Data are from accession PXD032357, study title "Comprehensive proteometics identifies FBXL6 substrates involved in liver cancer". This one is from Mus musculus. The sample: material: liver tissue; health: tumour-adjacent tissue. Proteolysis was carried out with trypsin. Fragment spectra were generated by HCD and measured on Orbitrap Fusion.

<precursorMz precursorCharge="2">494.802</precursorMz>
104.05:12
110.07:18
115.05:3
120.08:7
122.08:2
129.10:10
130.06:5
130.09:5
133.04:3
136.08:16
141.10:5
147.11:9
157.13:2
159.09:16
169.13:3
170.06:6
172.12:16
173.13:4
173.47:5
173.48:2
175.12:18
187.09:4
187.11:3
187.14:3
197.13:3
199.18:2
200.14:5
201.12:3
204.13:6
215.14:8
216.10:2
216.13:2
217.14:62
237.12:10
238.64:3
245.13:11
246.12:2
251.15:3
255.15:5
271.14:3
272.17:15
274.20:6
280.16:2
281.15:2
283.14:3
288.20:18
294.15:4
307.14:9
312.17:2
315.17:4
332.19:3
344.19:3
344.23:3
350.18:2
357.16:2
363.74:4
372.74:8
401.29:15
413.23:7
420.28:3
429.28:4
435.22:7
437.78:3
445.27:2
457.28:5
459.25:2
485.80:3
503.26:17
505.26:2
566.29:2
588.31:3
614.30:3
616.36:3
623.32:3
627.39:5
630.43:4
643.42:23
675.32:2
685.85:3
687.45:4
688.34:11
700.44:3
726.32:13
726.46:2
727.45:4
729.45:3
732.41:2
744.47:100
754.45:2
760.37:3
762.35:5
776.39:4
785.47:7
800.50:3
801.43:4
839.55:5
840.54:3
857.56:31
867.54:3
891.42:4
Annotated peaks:
  175.12 y1 +R
  288.20 y2 +I
  401.29 y3 +I
  643.42 y4 +K[GG]
  744.47 y5 +T
  372.74 y5(2+)
  857.56 y6 +L
  429.28 y6(2+)
  245.13 b2 +ML
  588.31 b4 +TK[GG]
  726.46 y5-H2O
  727.45 y5-NH3
  363.74 y5-H2O(2+)
  839.55 y6-H2O
  840.54 y6-NH3
  420.28 y6-H2O(2+)
  217.14 a2
  485.80 precursor-H2O(2+)
  187.14 internal-LT-CO
  197.13 internal-LT-H2O
  215.14 internal-LT
  344.19 internal-TK[GG]
  457.28 internal-LTK[GG]
  104.05 immonium M
Ranked matches:
* MLTK[GG]IIR (confident)
Modifications: a diglycine remnant of ubiquitin on K4
Theoretical neutral mass: 987.5899 Da
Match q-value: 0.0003
Measured neutral mass: 987.589 Da
Order not fixed by the main ion series: none